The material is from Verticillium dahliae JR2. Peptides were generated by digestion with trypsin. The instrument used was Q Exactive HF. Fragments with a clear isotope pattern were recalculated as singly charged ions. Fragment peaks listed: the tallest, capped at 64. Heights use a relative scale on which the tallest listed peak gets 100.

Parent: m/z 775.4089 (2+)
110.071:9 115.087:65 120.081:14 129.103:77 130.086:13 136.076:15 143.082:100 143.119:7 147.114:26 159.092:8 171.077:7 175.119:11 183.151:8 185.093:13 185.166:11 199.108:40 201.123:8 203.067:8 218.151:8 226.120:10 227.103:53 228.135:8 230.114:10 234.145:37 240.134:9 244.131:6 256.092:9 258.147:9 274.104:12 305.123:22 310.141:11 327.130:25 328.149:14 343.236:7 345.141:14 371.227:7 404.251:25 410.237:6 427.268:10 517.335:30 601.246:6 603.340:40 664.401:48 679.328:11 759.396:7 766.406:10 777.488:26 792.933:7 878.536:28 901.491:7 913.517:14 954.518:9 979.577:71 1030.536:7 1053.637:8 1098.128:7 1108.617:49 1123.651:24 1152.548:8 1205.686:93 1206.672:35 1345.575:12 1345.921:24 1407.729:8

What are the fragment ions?
* 147.114 = y1
* 234.145 = y2
* 404.251 = y4
* 517.335 = y5
* 664.401 = y6
* 777.488 = y7
* 878.536 = y8
* 979.577 = y9
* 1108.617 = y10
* 1205.686 = y11
* 603.340 = y11 2+
* 1407.729 = y13
* 143.082 = b2
* 230.114 = b3
* 345.141 = b4
* 129.103 = y1-H2O
* 130.086 = y1-NH3
* 327.130 = b4-H2O
* 115.087 = a2
* 766.406 = parent-H2O 2+
* 199.108 = int(PE-CO)
* 203.067 = int(SD)
* 227.103 = int(PE)
* 240.134 = int(VAS-H2O)
* 256.092 = int(ASD-H2O)
* 258.147 = int(VAS)
* 274.104 = int(ASD)
* 310.141 = int(PET-H2O)
* 328.149 = int(PET)
* 371.227 = int(LVAS)
* 120.081 = immonium F

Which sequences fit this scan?
AASDPETTLFLVASK
Estimated confidence: 99%

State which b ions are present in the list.
b2, b3 and b4.

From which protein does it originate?
Glucose-6-phosphate isomerase (VDGE_00775, A0A444RQC7), residues 247 to 261 (shared; other genes: 1).